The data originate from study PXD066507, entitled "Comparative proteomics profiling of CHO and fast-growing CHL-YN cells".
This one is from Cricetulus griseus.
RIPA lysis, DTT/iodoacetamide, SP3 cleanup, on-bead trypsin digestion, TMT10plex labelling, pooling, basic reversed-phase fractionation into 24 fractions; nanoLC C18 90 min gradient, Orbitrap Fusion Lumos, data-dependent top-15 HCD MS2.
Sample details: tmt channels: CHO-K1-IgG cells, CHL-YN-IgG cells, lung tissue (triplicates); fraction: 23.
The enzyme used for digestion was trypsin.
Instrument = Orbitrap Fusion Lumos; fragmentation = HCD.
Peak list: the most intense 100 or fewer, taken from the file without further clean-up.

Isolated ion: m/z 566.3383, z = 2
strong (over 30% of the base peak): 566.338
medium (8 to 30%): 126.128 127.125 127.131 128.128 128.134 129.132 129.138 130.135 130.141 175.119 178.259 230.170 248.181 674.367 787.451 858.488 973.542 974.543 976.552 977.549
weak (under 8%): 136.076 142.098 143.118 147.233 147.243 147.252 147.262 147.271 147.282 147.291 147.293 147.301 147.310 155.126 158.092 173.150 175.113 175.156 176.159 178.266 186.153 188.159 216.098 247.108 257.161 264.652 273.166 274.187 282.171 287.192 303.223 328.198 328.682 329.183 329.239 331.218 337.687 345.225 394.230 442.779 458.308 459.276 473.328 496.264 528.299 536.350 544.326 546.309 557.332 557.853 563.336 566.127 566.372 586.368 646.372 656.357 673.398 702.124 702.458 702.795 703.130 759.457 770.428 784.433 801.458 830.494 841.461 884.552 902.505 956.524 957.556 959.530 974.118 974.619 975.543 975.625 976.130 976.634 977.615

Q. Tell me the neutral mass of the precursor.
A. The value is 1130.662 Da, the product of (m/z − 1.00728) and 2.

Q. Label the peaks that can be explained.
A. 175.119: y1 +R; 274.187: y2 +V; 345.225: y3 +A; 458.308: y4 +L; 586.368: y5 +Q; 673.398: y6 +S; 801.458: y7 +Q; 331.218: b1 +(tmt)-T; 459.276: b2 +Q; 546.309: b3 +S; 674.367: b4 +Q; 787.451: b5 +L; 858.488: b6 +A; 957.556: b7 +V; 158.092: y1-NH3; 257.161: y2-NH3; 328.198: y3-NH3; 784.433: y7-NH3; 528.299: b3-H2O; 656.357: b4-H2O; 770.428: b5-NH3; 841.461: b6-NH3; 303.223: a1; 646.372: a4; 759.457: a5; 830.494: a6; 557.332: precursor-H2O(2+); 566.338: precursor(2+); 329.183: int. SQL; 230.170: cleaved tag; 126.128: reporter ion; 127.125: reporter ion; 127.131: reporter ion; 128.128: reporter ion; 128.134: reporter ion; 129.132: reporter ion; 129.138: reporter ion; 130.135: reporter ion; 130.141: reporter ion

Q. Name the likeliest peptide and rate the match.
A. (tmt)-TQSQLAVR (0.99)

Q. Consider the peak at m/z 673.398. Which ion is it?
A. It is y6 at m/z 673.398: the last 6 residues (SQLAVR), charge 1+.

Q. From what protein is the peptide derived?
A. Serine protease HTRA2, mitochondrial (Htra2, G3I7U9), residues 423 to 430.